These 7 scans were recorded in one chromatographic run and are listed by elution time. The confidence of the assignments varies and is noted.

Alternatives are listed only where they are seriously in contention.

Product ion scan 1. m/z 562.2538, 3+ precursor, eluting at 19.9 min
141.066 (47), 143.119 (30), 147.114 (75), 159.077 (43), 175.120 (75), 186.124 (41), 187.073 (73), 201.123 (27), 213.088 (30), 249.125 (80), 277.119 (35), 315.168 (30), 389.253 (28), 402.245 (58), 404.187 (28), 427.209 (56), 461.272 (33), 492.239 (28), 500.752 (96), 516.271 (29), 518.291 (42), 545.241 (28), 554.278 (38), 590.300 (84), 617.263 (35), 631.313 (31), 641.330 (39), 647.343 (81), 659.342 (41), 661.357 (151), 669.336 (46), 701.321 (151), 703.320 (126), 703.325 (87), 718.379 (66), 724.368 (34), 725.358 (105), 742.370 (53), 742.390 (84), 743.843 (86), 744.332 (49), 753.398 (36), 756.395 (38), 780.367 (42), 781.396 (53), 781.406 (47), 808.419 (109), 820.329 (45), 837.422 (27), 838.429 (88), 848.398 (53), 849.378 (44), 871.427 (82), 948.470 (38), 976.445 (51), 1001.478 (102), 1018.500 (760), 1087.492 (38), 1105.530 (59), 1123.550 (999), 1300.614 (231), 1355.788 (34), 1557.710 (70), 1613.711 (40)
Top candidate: unidentified

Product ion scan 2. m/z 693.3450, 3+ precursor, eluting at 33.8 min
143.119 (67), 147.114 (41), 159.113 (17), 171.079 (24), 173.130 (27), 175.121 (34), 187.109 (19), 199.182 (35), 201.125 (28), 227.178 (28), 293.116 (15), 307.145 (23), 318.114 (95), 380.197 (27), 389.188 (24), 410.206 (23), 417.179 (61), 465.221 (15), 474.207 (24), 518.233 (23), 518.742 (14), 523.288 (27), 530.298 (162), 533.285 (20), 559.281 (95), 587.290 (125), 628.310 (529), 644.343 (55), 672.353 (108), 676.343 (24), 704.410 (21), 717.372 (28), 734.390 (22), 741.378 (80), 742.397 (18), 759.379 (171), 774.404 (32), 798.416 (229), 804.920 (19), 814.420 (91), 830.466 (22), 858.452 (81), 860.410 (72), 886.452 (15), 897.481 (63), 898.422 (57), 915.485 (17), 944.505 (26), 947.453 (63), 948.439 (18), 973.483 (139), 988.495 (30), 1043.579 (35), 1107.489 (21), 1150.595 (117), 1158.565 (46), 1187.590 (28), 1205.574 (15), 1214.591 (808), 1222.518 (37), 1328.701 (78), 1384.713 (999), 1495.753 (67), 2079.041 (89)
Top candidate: K(me)NLDSTTVAVHGEEIYC(cam)K - 0.40
Assigned peaks: y_1 = 147.114 | y_2 = 307.145 | y_8(2+) = 518.233 | y_10 = 1205.574 | b_7 = 774.404 | b_9 = 944.505 | b_10 = 1043.579 | b_14 = 1495.753 | b_15(2+) = 804.920 | b_16(2+) = 886.452

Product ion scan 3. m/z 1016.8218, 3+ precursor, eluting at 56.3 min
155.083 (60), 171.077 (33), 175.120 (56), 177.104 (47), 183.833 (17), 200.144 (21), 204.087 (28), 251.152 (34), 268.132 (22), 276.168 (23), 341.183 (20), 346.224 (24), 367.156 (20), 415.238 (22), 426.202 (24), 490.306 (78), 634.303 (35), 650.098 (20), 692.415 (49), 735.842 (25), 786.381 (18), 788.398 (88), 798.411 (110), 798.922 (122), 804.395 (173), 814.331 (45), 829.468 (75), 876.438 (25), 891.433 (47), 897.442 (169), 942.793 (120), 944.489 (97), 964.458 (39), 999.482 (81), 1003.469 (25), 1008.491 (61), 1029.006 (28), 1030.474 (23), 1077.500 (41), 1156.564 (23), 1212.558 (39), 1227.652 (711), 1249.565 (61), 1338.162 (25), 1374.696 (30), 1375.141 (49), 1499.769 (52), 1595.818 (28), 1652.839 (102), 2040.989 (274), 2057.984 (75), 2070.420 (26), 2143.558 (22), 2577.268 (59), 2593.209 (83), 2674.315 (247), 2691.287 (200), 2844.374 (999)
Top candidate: GFP(ox)GPPGPDGLP(ox)GSMGPP(ox)GTPSVDHGFLVTR - 0.25; GFPGPP(ox)GPDGLP(ox)GSMGPP(ox)GTPSVDHGFLVTR - 0.10
Localization is not certain.
Assigned peaks under the best match: y_1 = 175.120 | y_2 = 276.168 | y_6 = 692.415 | y_7 = 829.468 | y_7(2+) = 415.238 | y_8 = 944.489 | y_11 = 1227.652 | y_15 = 1595.818 | y_15(2+) = 798.411 | y_16 = 1652.839 | y_19(2+) = 964.458 | y_20 = 2040.989 | y_26 = 2577.268 | y_27 = 2674.315 | y_29 = 2844.374 | b_11 = 1008.491 | a_2 = 177.104 | int. GP = 155.083 | int. P(ox)G = 171.077 | int. P(ox)GP = 268.132 | int. GLP(ox)G = 341.183

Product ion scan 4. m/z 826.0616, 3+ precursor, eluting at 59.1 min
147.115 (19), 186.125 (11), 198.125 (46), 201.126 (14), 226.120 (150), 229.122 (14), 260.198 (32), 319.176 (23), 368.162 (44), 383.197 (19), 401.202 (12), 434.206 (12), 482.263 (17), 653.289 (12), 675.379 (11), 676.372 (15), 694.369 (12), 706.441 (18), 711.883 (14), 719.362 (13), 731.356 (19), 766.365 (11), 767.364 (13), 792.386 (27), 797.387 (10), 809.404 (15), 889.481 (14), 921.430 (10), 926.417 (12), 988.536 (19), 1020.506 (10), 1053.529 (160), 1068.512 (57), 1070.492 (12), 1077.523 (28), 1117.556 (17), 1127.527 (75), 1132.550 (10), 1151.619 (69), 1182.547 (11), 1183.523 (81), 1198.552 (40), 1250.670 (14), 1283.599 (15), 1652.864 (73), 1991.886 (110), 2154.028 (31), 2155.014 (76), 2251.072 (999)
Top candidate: PQPPAEEELC(cam)SGKPFDAFTDLK - 0.90
PTMs: carbamidomethylation on C10
Monoisotopic mass: 2475.1628 Da
Intensity explained: 67%
Assigned peaks: y_1 = 147.115 | y_2 = 260.198 | y_6 = 694.369 | y_7 = 809.404 | y_9 = 1053.529 | y_19 = 2154.028 | y_19(2+) = 1077.523 | y_20 = 2251.072 | b_2 = 226.120 | y_6-18 = 676.372 | y_7-17 = 792.386 | y_19-18(2+) = 1068.512 | a_2 = 198.125 | int. GK = 186.125 | int. DL-28 = 201.126 | int. DL = 229.122 | y_19 iso1 = 2155.014

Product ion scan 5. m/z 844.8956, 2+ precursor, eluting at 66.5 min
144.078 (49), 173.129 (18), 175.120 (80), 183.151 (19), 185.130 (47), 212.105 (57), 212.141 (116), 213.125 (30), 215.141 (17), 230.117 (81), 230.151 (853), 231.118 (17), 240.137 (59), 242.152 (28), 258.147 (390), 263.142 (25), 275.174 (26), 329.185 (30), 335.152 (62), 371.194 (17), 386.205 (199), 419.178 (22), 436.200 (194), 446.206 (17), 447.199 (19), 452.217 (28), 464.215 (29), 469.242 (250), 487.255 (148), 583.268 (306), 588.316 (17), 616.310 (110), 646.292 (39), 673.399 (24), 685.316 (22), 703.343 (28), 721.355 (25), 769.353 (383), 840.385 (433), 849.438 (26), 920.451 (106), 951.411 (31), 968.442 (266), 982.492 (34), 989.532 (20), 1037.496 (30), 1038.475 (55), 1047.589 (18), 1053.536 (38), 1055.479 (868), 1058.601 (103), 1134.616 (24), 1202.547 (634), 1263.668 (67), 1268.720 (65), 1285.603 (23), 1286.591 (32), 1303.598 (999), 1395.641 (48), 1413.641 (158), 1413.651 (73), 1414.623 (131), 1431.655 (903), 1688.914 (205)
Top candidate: (cam)-SLQTFSQAWFTC(cam)R - 0.70
Assigned peaks: y_1 = 175.120 | y_2 = 335.152 | y_3 = 436.200 | y_4 = 583.268 | y_5 = 769.353 | y_6 = 840.385 | y_7 = 968.442 | y_8 = 1055.479 | y_9 = 1202.547 | y_10 = 1303.598 | y_11 = 1431.655 | b_2 = 258.147 | b_3 = 386.205 | b_4 = 487.255 | b_6 = 721.355 | b_8 = 920.451 | y_3-17 = 419.178 | y_7-17 = 951.411 | y_11-18 = 1413.641 | y_11-17 = 1414.623 | b_2-18 = 240.137 | b_4-18 = 469.242 | b_5-18 = 616.310 | b_6-18 = 703.343 | a_2 = 230.151 | int. LQ = 242.152 | int. QTFS = 464.215

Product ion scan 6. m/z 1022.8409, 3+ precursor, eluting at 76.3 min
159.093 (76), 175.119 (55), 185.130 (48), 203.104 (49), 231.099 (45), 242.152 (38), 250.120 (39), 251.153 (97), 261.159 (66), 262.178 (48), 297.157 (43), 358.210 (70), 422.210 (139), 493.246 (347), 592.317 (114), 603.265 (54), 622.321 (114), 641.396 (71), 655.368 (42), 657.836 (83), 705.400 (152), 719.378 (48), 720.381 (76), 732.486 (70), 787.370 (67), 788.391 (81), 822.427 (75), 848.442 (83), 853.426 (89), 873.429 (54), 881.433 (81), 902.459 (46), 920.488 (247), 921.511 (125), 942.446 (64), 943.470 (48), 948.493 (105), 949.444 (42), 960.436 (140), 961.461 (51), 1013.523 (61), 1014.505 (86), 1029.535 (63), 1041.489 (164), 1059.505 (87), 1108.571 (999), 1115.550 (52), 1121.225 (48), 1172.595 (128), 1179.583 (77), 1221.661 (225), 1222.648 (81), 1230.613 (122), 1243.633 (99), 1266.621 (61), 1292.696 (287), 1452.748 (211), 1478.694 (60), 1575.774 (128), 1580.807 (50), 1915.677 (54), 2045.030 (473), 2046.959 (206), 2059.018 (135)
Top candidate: TEDSGLQTQVIAAATQC(cam)ALSTSQLVAC(pam)TK - 0.75
Assigned peaks: y_3 = 422.210 | y_4 = 493.246 | y_5 = 592.317 | y_6 = 705.400 | y_8 = 920.488 | y_10 = 1108.571 | y_11 = 1221.661 | y_12 = 1292.696 | y_13 = 1452.748 | y_14 = 1580.807 | b_2 = 231.099 | b_6 = 603.265 | b_9 = 960.436 | b_10 = 1059.505 | b_11 = 1172.595 | b_12 = 1243.633 | b_10-18 = 1041.489 | a_2 = 203.104 | int. IA = 185.130 | int. LQ = 242.152

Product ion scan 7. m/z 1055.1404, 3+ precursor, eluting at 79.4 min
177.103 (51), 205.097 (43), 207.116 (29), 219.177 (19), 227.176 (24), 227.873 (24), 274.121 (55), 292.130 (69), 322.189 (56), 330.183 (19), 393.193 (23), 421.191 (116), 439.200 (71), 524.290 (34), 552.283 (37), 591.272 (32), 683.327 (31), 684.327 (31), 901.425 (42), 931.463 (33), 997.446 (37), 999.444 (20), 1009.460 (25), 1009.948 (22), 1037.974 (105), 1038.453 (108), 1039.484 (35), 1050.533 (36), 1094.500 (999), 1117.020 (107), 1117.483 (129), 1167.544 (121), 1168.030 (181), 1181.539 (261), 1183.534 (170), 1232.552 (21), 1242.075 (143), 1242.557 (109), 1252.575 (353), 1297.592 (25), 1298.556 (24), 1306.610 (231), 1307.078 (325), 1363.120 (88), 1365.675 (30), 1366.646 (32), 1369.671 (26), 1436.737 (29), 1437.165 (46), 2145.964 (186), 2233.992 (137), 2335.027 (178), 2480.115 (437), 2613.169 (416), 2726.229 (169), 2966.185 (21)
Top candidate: GFSFIMFTSAGSEGTGQALASPGSC(cam)LEEFR + a sodium ion in place of a proton (+21.982 Da) (site open) - 0.40
Assigned peaks: y_2 = 322.189 | y_8 = 997.446 | y_9 = 1094.500 | y_10 = 1181.539 | y_10(2+) = 591.272 | y_11 = 1252.575 | y_12 = 1365.675 | y_19(2+) = 1009.460 | y_20(2+) = 1037.974 | y_21 = 2145.964 | y_22(2+) = 1117.020 | y_23(2+) = 1167.544 | y_26(2+) = 1363.120 | b_2 = 205.097 | b_3 = 292.130 | b_4 = 439.200 | b_5 = 552.283 | b_6 = 683.327 | y_24-17(2+) = 1232.552 | y_25-18(2+) = 1297.592 | b_3-18 = 274.121 | b_4-18 = 421.191 | a_2 = 177.103 | a_5 = 524.290

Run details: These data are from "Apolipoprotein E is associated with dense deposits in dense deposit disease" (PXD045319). In terms of species, the sample is from Homo sapiens. Conditions of this sample: material: laser-microdissected glomeruli (FFPE kidney biopsy); clinical group: C3 glomerulonephritis. Protease: trypsin.